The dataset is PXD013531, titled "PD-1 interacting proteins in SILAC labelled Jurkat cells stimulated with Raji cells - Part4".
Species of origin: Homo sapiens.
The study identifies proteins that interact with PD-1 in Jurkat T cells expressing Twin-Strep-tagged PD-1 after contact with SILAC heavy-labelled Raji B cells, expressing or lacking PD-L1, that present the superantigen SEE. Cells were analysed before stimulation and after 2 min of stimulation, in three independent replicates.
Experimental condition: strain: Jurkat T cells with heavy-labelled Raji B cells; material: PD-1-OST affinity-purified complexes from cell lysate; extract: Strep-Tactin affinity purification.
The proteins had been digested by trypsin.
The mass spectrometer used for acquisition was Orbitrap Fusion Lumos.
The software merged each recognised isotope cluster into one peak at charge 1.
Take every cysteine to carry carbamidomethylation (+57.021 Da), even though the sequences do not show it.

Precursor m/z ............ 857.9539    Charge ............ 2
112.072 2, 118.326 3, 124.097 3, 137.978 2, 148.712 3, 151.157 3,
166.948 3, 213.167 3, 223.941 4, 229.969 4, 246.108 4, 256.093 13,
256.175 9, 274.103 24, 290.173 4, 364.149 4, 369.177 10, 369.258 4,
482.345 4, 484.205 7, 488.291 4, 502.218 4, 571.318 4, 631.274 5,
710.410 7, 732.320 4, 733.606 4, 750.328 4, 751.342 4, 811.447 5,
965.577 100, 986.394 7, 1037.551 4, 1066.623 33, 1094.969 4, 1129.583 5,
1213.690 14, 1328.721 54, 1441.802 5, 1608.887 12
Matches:
1. DGTIDFTPGSELLITK[Label:13C(6)15N(2)]	secure
Elemental formula: C70[13C]6H123N15[15N]2O27 | Calculated monoisotopic mass: 1713.8916 Da | Mass error: +0.9 ppm | Explained intensity: 76% | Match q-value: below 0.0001 | Precursor neutral mass: 1713.893 Da | Order not shown by the fragments: D1-T3, P8-L12, T15-K16
Peak annotations:
a(3) 246.11
b(3)-H2O 256.09
y(2) 256.18
b(3) 274.10
int DFT 364.15
b(4)-H2O 369.18
y(3) 369.26
y(4) 482.35
b(5)-H2O 484.21
b(5) 502.22
b(6)-H2O 631.27
b(7)-H2O 732.32
b(7) 750.33
y(9) 965.58
y(10) 1066.62
y(11) 1213.69
y(12) 1328.72
y(13) 1441.80